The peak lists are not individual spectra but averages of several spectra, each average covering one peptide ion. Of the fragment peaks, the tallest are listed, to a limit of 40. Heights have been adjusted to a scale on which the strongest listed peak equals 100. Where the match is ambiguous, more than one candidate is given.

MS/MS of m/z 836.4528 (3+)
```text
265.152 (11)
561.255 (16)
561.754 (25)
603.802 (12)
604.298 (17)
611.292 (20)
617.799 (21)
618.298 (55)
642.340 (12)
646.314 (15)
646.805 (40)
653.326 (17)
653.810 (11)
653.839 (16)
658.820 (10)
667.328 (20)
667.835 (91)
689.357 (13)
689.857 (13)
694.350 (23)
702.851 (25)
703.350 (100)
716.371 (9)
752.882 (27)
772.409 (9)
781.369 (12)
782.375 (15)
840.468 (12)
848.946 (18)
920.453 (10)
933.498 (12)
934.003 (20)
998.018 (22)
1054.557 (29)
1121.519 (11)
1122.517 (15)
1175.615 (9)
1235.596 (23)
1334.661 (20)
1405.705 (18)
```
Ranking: {"SAGAILEGIGLEGHFSKPNIPLMR": 0.60, "something else": 0.40}
Marked peaks:
  642.340 b7+
  840.468 y7+
  933.498 y17++
  934.003 y17++ iso1
  998.018 y18++
  1054.557 y19++

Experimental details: Sampled organism(s): Zea mays. Which fragmentation method? CID.